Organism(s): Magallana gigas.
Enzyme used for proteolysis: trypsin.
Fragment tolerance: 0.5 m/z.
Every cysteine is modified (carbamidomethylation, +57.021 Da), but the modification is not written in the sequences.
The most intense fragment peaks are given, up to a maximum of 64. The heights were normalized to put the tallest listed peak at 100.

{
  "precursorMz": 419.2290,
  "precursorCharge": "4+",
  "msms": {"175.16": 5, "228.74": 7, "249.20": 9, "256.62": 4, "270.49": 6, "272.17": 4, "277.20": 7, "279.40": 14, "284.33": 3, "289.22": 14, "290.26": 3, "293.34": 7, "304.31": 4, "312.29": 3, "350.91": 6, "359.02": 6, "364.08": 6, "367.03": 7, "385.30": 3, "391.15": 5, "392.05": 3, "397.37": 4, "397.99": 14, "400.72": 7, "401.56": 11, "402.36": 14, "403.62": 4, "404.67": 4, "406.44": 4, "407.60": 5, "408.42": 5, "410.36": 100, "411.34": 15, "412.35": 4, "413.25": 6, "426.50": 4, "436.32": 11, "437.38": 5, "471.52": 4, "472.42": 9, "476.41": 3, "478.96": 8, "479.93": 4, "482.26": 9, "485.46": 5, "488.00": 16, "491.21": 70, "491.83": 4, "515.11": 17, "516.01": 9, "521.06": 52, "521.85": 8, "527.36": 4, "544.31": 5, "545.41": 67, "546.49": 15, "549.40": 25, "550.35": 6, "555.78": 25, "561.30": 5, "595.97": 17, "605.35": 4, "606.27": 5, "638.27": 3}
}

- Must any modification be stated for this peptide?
  No, nothing to report.

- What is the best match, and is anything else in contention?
  IKEITDEEAEKIQK
Match probability: 95%
Competing matches: nothing close

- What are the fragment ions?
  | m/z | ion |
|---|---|
| 488.00 | y8(2+) |
| 515.11 | b9(2+) or y13-18(3+) |
| 521.06 | y13(3+) |
| 545.41 | y9(2+) |
| 595.97 | y10(2+) |

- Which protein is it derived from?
  Nuclear migration protein nudC (A0A8W8JP01), residues 110 to 123; number of other genes with the same peptide: 1.